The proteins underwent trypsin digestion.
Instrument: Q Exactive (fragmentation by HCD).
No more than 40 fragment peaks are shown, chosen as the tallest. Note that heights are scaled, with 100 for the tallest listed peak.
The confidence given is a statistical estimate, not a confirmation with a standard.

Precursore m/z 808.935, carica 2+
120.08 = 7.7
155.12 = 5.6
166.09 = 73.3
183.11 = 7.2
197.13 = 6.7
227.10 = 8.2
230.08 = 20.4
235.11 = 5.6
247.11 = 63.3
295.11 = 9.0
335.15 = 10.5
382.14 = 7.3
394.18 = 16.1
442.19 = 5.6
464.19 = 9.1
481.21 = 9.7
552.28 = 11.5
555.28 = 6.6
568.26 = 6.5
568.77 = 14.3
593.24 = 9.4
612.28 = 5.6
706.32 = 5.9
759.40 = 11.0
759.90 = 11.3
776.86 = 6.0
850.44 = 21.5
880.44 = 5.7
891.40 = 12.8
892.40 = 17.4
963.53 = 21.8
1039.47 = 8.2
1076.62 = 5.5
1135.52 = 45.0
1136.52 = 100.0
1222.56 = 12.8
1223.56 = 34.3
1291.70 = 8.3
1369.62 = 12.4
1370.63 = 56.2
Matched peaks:
552.28 → y5
850.44 → y8 +GQI
963.53 → y9 +L
1291.70 → y12 +TNI
759.40 → y14 2+ +PE
197.13 → b2 +VP
759.90 → y14 2+ 13C
What it could be:
  VPETNILGQIGQGYK | strong, 90%
Modified residues: none
Theoretical neutral mass: 1615.8570 Da
Matched intensity: 13%
Bond coverage: 6 of 14
Measured neutral mass: 1615.855 Da
Residues whose order the peaks leave open: T4-I6, G8-I10, G11-K15
Another precursor seems to contribute: VM(ox)FSPFGQIEEC(cam)R, charge 2, m/z 808.36; its peaks: b2 247.11, y2 335.15, b3 394.18, y3 464.19, b4 481.21, y4 593.24, y5 706.32, y7 891.40, y9 1135.52, y10 1222.56, y11 1369.62